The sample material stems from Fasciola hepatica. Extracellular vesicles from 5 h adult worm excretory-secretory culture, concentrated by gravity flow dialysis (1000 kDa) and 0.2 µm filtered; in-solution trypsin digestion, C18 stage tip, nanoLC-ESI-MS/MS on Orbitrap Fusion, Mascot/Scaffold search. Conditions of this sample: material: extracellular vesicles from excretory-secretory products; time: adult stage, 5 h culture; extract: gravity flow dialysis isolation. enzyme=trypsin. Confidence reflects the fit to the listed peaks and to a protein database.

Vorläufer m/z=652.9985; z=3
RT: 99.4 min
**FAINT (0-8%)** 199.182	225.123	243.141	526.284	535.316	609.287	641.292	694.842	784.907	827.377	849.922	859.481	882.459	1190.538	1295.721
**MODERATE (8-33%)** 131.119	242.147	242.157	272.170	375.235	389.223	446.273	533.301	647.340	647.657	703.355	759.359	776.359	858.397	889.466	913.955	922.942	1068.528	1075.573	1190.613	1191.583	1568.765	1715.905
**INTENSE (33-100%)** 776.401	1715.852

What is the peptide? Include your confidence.
* IQFYSKDWIENSASLR (prob. 0.99)

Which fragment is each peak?
  225.123 b2-NH3
  242.147 b2
  375.235 y3
  389.223 b3
  446.273 y4
  533.301 y5
  647.340 y6
  694.842 y12-NH3++
  703.355 y12++
  759.359 y7-NH3
  776.401 y7
  849.922 y14-NH3++
  889.466 y8
  913.955 y15-NH3++
  1068.528 b8
  1075.573 y9
  1568.765 y13
  1715.852 y14

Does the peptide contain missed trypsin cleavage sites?
1; cleavage was missed after K6.